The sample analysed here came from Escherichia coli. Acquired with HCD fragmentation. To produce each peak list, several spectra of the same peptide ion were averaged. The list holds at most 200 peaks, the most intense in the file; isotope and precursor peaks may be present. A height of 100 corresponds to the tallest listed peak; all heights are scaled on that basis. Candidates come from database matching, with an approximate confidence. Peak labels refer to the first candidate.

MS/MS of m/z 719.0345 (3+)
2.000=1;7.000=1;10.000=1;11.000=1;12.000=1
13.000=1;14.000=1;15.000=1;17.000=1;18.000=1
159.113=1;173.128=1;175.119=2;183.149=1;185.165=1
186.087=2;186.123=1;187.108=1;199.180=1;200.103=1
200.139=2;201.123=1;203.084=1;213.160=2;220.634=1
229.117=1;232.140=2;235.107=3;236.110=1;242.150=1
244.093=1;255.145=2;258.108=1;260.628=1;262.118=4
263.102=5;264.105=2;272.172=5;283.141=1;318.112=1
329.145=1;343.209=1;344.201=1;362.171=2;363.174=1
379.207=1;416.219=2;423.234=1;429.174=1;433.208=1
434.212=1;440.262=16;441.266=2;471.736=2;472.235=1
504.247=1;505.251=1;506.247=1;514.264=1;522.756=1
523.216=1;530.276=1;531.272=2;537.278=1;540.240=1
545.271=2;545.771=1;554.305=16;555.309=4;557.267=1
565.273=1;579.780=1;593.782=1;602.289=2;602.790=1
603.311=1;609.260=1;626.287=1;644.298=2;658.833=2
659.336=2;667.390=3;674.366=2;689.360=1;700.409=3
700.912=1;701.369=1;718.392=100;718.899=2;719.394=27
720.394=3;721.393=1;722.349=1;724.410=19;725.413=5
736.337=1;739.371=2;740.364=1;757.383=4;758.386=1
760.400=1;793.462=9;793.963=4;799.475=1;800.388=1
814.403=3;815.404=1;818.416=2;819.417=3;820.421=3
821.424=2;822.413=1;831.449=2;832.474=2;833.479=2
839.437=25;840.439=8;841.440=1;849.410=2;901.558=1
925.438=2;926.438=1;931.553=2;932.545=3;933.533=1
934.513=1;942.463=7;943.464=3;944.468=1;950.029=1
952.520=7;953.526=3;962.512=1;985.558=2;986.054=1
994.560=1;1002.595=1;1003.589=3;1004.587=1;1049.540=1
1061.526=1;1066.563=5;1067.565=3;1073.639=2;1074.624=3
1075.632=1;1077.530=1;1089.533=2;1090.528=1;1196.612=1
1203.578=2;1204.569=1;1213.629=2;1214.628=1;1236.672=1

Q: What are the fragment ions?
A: y1 +R = 175.12 | y2 +P = 272.17 | y3 +A = 343.21 | y4 +P = 440.26 | y4 2+ = 220.63 | y5 +N = 554.31 | y6 +I = 667.39 | y7 +G = 724.41 | y8 +D = 839.44 | y9 +L = 952.52 | y10 +N = 1066.56 | y11 +F = 1213.63 | b2 +[Carbamidomethyl]-AA = 200.10 | b4 +DN = 429.17 | b5 +K = 557.27 | b6 +S = 644.30 | b7 +L = 757.38 | b8 +G = 814.40 | b9 +Q = 942.46 | b9 2+ = 471.74 | b10 +F = 1089.53 | b10 2+ = 545.27 | b11 +N = 1203.58 | b11 2+ = 602.29 | b12 2+ +L = 658.83 | y2-NH3 = 255.15 | y4-NH3 = 423.23 | y5-NH3 = 537.28 | y8-NH3 = 822.41 | y9-H2O = 934.51 | y10-NH3 = 1049.54 | y11-NH3 = 1196.61 | b5-NH3 = 540.24 | b6-H2O = 626.29 | b7-H2O = 739.37 | b7-NH3 = 740.36 | b9-NH3 = 925.44 | b11-NH3 2+ = 593.78 | b14-NH3 2+ = 736.34 | b16-H2O 2+ = 849.41 | a10 = 1061.53 | internal-SL-CO = 173.13 | internal-GQ = 186.09 | internal-SL = 201.12 | internal-LD = 229.12 | internal-FN = 262.12 | internal-NPA = 283.14 | y4 M+1 = 441.27 | b9 2+ M+1 = 472.24 | b10 2+ M+1 = 545.77 | y5 M+1 = 555.31 | b11 2+ M+1 = 602.79 | b12 2+ M+1 = 659.34 | y7 M+1 = 725.41 | b7 M+1 = 758.39 | b8 M+1 = 815.40 | y8 M+1 = 840.44 | y8 M+2 = 841.44 | b9-NH3 M+1 = 926.44 | b9 M+1 = 943.46 | b9 M+2 = 944.47 | y9 M+1 = 953.53 | y10 M+1 = 1067.57 | b10 M+1 = 1090.53 | b11 M+1 = 1204.57 | y11 M+1 = 1214.63

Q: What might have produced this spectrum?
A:
1. [Carbamidomethyl]-AADNKSLGQFNLDGINPAPR, 85%
2. AADNK[Carbamidomethyl]SLGQFNLDGINPAPR, 5%
Too few site-determining ions to place the modification firmly.

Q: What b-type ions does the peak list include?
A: b2, b4, b5, b6, b7, b8, b9, b10, b11 and b12.

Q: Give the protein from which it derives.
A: Chaperone protein DnaK (dnaK, P0A6Y8), residues 448 to 467.

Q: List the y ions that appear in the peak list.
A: y1, y2, y3, y4, y5, y6, y7, y8, y9, y10 and y11.